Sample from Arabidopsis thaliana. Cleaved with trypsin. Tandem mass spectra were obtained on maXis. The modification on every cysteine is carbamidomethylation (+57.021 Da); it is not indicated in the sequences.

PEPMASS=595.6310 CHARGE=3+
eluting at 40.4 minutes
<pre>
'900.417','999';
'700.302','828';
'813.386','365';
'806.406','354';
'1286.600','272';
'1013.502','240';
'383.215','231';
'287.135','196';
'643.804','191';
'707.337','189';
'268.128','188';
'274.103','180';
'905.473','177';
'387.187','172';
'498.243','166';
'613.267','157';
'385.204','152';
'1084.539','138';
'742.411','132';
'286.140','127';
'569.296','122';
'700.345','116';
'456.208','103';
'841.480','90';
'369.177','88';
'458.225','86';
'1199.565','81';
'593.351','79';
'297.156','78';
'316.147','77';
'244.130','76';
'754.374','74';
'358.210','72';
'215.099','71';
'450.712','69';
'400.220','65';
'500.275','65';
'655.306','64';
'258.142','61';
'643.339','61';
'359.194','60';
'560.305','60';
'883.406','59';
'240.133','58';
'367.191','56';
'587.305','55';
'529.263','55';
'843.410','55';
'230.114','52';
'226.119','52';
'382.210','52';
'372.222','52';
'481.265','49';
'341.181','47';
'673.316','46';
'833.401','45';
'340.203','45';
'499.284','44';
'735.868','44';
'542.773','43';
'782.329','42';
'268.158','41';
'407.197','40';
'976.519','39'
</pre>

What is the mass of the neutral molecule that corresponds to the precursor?
The neutral mass is 1783.871 Da, from (m/z − 1.00728) × 3.

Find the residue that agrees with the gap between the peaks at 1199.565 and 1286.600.
With a residue mass of 87.032, serine (S) matches the gap of 87.035.

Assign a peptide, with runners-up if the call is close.
VGSAAISDALSISDDHAR - confident, 99%

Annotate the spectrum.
{"y8": 900.417, "y6": 700.302, "y7": 813.386, "y12": 1286.600, "y9": 1013.502, "y3": 383.215, "int. GSAA": 287.135, "y12++": 643.804, "int. SDA": 274.103, "int. AISD": 387.187, "y4": 498.243, "y5": 613.267, "y10": 1084.539, "y13++": 700.345, "y11": 1199.565, "b4-H2O": 297.156, "b3": 244.130, "b9-H2O": 754.374, "y8++": 450.712, "y17++": 843.410, "int. SAA": 230.114, "b3-H2O": 226.119, "b6": 499.284, "y14++": 735.868, "y10++": 542.773, "y7++": 407.197}

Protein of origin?
TBCC domain-containing protein 1 (AT9943_LOCUS9212, A0A7G2ED75), residues 66 to 83; it is shared, with other genes numbering 3.

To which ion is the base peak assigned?
Peak at m/z 900.417, assigned y8: the last 8 residues (SISDDHAR), charge 1+.

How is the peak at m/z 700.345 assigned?
It is y13++ at m/z 700.345: the last 13 residues (ISDALSISDDHAR), charge 2+.

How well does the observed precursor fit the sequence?
Calculated m/z 595.6306 implies an error of +0.6 ppm.